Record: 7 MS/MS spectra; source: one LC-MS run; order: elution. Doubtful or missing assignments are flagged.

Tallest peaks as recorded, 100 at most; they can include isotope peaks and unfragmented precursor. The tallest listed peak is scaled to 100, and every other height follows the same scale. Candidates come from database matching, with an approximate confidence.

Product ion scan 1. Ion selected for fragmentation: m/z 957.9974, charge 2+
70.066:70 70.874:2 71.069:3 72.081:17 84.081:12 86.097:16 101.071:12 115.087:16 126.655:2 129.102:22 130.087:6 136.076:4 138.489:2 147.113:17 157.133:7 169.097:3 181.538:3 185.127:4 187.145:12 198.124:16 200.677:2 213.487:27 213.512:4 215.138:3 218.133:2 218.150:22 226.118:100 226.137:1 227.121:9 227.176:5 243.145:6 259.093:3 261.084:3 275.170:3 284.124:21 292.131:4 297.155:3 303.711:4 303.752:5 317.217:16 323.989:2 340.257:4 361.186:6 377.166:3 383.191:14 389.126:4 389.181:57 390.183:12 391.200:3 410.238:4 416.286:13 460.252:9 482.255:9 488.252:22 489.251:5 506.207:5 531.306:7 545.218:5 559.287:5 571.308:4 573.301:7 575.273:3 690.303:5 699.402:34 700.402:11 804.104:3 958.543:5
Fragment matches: 147.113 y1; 218.150 y2; 317.217 y3; 416.286 y4; 531.306 y5; 699.402 y7; 185.127 b2; 410.238 b4; 573.301 b5; 129.102 y1-H2O; 130.087 y1-NH3; 157.133 a2; 284.124 int. PAD; 297.155 int. APQ; 383.191 int. VPAD; 389.181 int. PQY; 391.200 int. QYV; 488.252 int. PQYV; 690.303 int. PQYVSD; 70.066 P immonium; 72.081 V immonium; 84.081 K-NH3 immonium; 86.097 L/I immonium; 101.071 Q immonium; 136.076 Y immonium; 71.069 P immonium iso1; 390.183 int. PQY iso1; 489.251 int. PQYV iso1; 700.402 y7 iso1
Peptide matches:
  IAPQYVSDDQVPADVVAK, probability 0.99
Calculated mass: 1913.9735 Da
Bonds covered: 9 of 17
Protein's organism: Fructobacillus tropaeoli

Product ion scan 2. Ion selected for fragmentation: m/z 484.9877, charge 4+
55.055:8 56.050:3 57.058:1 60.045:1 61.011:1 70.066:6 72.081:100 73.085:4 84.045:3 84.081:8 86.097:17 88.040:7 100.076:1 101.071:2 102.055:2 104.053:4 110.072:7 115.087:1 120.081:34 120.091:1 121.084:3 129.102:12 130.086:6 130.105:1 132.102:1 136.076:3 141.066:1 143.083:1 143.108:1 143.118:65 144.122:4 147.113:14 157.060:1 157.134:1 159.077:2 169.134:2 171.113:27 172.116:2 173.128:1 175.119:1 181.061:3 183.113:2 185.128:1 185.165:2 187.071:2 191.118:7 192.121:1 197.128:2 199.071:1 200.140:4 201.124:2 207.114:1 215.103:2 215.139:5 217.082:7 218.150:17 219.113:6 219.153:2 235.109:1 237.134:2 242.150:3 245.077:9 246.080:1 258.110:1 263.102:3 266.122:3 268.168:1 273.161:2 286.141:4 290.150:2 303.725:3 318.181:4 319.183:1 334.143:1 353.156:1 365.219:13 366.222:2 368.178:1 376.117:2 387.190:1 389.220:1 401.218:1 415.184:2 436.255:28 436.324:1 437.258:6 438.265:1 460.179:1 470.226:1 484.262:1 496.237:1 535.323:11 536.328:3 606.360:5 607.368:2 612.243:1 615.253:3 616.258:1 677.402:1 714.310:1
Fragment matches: 147.113 y1; 218.150 y2; 365.219 y3; 183.113 y3++; 436.255 y4; 535.323 y5; 268.168 y5++; 606.360 y6; 677.402 y7; 171.113 b2; 286.141 b3; 415.184 b4; 129.102 y1-H2O; 130.086 y1-NH3; 200.140 y2-H2O; 201.124 y2-NH3; 143.118 a2; 387.190 a4; 115.087 int. AA-CO; 143.083 int. AA; 159.077 int. DA-CO; 187.071 int. DA; 191.118 int. AF-CO; 207.114 int. SF-CO; 215.103 int. VD; 217.082 int. DE-CO; 219.113 int. AF; 235.109 int. SF; 237.134 int. VH; 242.150 int. AAV; 245.077 int. DE; 258.110 int. DAA; 263.102 int. FD; 266.122 int. HQ; 290.150 int. AFA; 318.181 int. VAF; 334.143 int. FDA; 353.156 int. HQS; 368.178 int. MVH; 376.117 int. DEM; 389.220 int. AVAF; 496.237 int. MVHQ; 60.045 S immonium; 72.081 V immonium; 84.045 E-H2O immonium; 84.081 K-NH3 immonium; 88.040 D immonium; 101.071 Q immonium; 102.055 E immonium; 104.053 M immonium; 110.072 H immonium; 120.081 F immonium; 73.085 V immonium iso1; 121.084 F immonium iso1; 130.105 y1-H2O iso1; 144.122 a2 iso1; 172.116 b2 iso1; 192.121 int. AF-CO iso1; 219.153 y2 iso1; 246.080 int. DE iso1; 319.183 int. VAF iso1; 366.222 y3 iso1; 437.258 y4 iso1; 438.265 y4 iso2; 536.328 y5 iso1; 607.368 y6 iso1
Peptide matches:
  AVDEMVHQSFDAAVAFAK as its M+1 isotope, probability 0.99
Calculated mass: 1934.9196 Da
Bonds covered: 10 of 17
Protein's organism: Fructobacillus tropaeoli

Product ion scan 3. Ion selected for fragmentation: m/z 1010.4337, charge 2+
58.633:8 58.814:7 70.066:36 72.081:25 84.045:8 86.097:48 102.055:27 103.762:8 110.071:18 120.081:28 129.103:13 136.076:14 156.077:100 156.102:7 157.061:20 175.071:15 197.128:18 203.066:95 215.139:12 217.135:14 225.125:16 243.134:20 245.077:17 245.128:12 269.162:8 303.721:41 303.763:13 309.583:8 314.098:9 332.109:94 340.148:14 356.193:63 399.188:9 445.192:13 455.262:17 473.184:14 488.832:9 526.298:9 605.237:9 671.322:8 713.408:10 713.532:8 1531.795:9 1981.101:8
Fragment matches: 156.077 y1; 269.162 y2; 356.193 y3; 455.262 y4; 526.298 y5; 203.066 b2; 332.109 b3; 445.192 b4; 314.098 b3-H2O; 175.071 a2; 215.139 int. EL-CO; 217.135 int. PF-CO; 225.125 int. EL-H2O; 243.134 int. EL; 245.077 int. DE; 245.128 int. PF; 473.184 int. DELD; 605.237 int. PFMND; 70.066 P immonium; 72.081 V immonium; 84.045 E-H2O immonium; 86.097 L/I immonium; 102.055 E immonium; 110.071 H immonium; 120.081 F immonium
Peptide matches:
  SDELDDPFMNDSQAVSLH, probability 0.90
Calculated mass: 2018.8528 Da
Bonds covered: 8 of 17
Protein's organism: Fructobacillus tropaeoli

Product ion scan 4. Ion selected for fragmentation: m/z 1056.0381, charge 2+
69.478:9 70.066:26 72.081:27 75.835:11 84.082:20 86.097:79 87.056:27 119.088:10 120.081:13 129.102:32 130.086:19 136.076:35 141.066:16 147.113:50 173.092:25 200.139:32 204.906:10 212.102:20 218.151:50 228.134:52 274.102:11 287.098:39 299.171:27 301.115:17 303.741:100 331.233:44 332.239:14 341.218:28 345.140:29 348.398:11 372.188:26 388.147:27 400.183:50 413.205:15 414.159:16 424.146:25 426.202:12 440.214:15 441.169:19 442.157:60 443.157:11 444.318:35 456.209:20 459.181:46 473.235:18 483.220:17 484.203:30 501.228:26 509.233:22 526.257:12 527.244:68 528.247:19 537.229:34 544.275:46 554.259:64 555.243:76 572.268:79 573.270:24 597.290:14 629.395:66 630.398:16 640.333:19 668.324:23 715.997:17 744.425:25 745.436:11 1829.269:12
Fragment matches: 147.113 y1; 218.151 y2; 331.233 y3; 444.318 y4; 629.395 y6; 744.425 y7; 173.092 b2; 345.140 b4; 459.181 b5; 572.268 b6; 129.102 y1-H2O; 130.086 y1-NH3; 200.139 y2-H2O; 212.102 b3-H2O; 441.169 b5-H2O; 442.157 b5-NH3; 554.259 b6-H2O; 555.243 b6-NH3; 668.324 b7-NH3; 544.275 a6; 228.134 int. NI; 274.102 int. TGD; 287.098 int. GDN; 299.171 int. GQL; 301.115 int. N[Deamidated]GQ; 341.218 int. NII; 388.147 int. TGDN; 400.183 int. GDNI; 426.202 int. YVY; 72.081 V immonium; 84.082 K-NH3 immonium; 86.097 L/I immonium; 87.056 N immonium; 136.076 Y immonium; 332.239 y3 iso1; 443.157 b5-NH3 iso1; 573.270 b6 iso1; 630.398 y6 iso1
Peptide matches:
  ATGDNIIYVYEGAN[Deamidated]GQLLAK, probability 0.90
Calculated mass: 2110.0583 Da
Bonds covered: 10 of 19
Protein's organism: Fructobacillus tropaeoli

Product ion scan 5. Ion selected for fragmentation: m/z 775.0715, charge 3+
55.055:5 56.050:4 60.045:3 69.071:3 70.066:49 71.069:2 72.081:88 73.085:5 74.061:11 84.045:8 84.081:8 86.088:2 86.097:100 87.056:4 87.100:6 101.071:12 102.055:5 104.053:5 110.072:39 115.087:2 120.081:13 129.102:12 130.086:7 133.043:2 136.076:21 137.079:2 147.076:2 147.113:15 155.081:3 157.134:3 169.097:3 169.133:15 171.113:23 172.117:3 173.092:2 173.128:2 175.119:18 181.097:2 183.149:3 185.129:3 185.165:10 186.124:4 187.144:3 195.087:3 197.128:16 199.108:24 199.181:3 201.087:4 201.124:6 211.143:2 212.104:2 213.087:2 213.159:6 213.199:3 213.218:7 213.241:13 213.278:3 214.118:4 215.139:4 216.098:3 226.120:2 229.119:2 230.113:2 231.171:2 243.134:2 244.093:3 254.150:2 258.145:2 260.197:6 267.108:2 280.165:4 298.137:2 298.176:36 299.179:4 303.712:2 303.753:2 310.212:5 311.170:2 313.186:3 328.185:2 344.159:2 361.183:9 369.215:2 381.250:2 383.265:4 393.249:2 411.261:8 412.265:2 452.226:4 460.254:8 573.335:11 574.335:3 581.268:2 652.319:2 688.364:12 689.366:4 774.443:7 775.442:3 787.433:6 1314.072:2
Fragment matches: 175.119 y1; 361.183 y3; 181.097 y3++; 460.254 y4; 573.335 y5; 688.364 y6; 787.433 y7; 199.108 b2; 298.176 b3; 411.261 b4; 344.159 y3-NH3; 280.165 b3-H2O; 393.249 b4-H2O; 652.319 b13-H2O++; 74.061 a1; 171.113 a2; 383.265 a4; 157.134 int. IA-CO; 169.133 int. PV-CO; 185.129 int. IA; 185.165 int. VI-CO; 187.144 int. TL-CO; 195.087 int. GH; 197.128 int. PV; 201.124 int. DL-CO; 213.159 int. VI; 215.139 int. TL; 216.098 int. NT; 229.119 int. DL; 258.145 int. ASV; 267.108 int. HE; 310.212 int. PVI; 328.185 int. LVD; 381.250 int. PVIA; 60.045 S immonium; 70.066 P immonium; 72.081 V immonium; 84.045 E-H2O immonium; 86.097 L/I immonium; 87.056 N immonium; 102.055 E immonium; 110.072 H immonium; 71.069 P immonium iso1; 73.085 V immonium iso1; 87.100 L/I immonium iso1; 172.117 a2 iso1; 299.179 b3 iso1; 412.265 b4 iso1; 574.335 y5 iso1; 689.366 y6 iso1
Peptide matches:
  TPVIASVGHETDNTLVDLVADR as its M+1 isotope, probability 0.90
Calculated mass: 2321.1863 Da
Bonds covered: 9 of 21
Protein's organism: Fructobacillus tropaeoli

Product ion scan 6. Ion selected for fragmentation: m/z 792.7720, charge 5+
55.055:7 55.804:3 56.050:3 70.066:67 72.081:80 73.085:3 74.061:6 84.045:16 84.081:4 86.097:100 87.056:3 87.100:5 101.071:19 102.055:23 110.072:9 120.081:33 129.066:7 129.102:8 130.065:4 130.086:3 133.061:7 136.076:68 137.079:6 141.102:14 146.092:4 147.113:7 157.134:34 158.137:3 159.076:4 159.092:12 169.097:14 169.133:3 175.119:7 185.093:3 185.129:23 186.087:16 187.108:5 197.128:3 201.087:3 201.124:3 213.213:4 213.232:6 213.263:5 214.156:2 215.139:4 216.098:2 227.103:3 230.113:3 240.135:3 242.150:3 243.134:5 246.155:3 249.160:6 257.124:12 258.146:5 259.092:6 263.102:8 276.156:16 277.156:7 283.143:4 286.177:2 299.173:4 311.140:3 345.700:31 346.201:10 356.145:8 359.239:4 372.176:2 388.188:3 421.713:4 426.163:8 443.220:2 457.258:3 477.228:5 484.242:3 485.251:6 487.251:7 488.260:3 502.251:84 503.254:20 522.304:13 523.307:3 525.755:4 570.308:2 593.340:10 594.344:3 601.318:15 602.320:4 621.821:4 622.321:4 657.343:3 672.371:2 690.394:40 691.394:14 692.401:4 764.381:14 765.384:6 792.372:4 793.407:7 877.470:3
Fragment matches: 175.119 y1; 246.155 y2; 359.239 y3; 522.304 y4; 593.340 y5; 690.394 y6; 345.700 y6++; 185.129 b2; 485.251 b4; 477.228 b8++; 525.755 b9++; 157.134 a2; 457.258 a4; 141.102 int. PA-CO; 169.097 int. PA; 169.133 int. VP-CO; 185.093 int. PS; 197.128 int. VP; 215.139 int. EL-CO; 243.134 int. EL; 249.160 int. IY-CO; 263.102 int. FD; 277.156 int. IY; 283.143 int. YF-CO; 311.140 int. YF; 426.163 int. YFD; 70.066 P immonium; 72.081 V immonium; 74.061 T immonium; 84.045 E-H2O immonium; 86.097 L/I immonium; 87.056 N immonium; 101.071 Q immonium; 102.055 E immonium; 110.072 H immonium; 120.081 F immonium; 136.076 Y immonium; 73.085 V immonium iso1; 87.100 L/I immonium iso1; 137.079 Y immonium iso1; 158.137 a2 iso1; 346.201 y6++ iso1; 523.307 y4 iso1; 594.344 y5 iso1; 691.394 y6 iso1; 692.401 y6 iso2
Peptide matches:
  AIYHPNEQPAPSYDSHTHLNDDELYFDVPAYLAR as its M+1 isotope, probability 0.85
Calculated mass: 3957.8234 Da
Bonds covered: 10 of 33

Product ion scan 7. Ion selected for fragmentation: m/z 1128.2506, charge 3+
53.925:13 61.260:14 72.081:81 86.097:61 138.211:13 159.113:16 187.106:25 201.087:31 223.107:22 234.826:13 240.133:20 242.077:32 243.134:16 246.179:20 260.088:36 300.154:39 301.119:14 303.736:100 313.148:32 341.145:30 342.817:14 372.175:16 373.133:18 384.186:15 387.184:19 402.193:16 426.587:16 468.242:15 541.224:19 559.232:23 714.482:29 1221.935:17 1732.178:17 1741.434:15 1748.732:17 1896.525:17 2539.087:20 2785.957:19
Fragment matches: 246.179 y2; 159.113 y3++; 260.088 b3; 559.232 b6; 242.077 b3-H2O; 341.145 b4-H2O; 541.224 b6-H2O; 300.154 int. VAE; 372.175 int. LEE; 387.184 int. SVAE; 72.081 V immonium; 86.097 L/I immonium
Peptide matches:
  GDSVAEVLEEIGLEQVGTHGTTAALMLLNDAVK as its M+2 isotope, probability 0.60

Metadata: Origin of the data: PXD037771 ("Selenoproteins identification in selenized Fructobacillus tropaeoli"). The biological source of the sample is Fructobacillus tropaeoli. The study examines how the lactic acid bacterium Fructobacillus tropaeoli CRL 2034 makes selenoproteins. Cells were grown with 0 or 5 ppm selenium, and their cell-free extracts were separated by size-exclusion chromatography with selenium detection by ICP-MS. The main selenium peak was then digested and analysed by shotgun proteomics. Sample details: strain: CRL 2034; material: cell-free extract; medium: MRSf; time: 24 h growth; extract: size-exclusion chromatography selenium peak fraction, trypsin digest. The protein sample was treated with trypsin for digestion. Acquisition: HCD on Q Exactive HF.